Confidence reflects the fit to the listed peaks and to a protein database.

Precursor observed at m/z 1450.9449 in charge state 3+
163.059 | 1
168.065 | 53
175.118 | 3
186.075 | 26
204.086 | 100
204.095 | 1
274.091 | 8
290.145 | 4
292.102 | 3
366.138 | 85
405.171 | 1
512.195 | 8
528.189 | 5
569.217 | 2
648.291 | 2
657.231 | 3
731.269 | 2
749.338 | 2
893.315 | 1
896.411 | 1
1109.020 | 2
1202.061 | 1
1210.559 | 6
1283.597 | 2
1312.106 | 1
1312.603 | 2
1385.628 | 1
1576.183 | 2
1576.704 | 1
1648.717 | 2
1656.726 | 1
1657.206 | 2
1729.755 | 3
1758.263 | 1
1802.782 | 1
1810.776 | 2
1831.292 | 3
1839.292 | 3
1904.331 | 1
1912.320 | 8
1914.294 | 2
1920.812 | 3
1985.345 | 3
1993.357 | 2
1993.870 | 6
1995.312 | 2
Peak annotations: 175.118 y1, 290.145 y2, 405.171 y3, 648.291 y6, 749.338 y7, 896.411 y8, 168.065 HexNAc-2H2O, 186.075 HexNAc-H2O, 204.086 HexNAc, 366.138 HexHexNAc, 512.195 HexHexNAcFuc, 528.189 Hex2HexNAc, 1109.020 Y0(2+), 1210.559 Y1(2+), 1283.597 Y1+Fuc(2+), 1312.106 Y2(2+), 1312.603 Y2(2+) iso1
Interpretation: SLGSGGSVSQLFSNFTGSVDDR carrying about 2134 Da of N-glycan of unsettled composition
Assignment confidence: highly likely

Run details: Proteins were digested with trypsin. How were the ions fragmented? By HCD.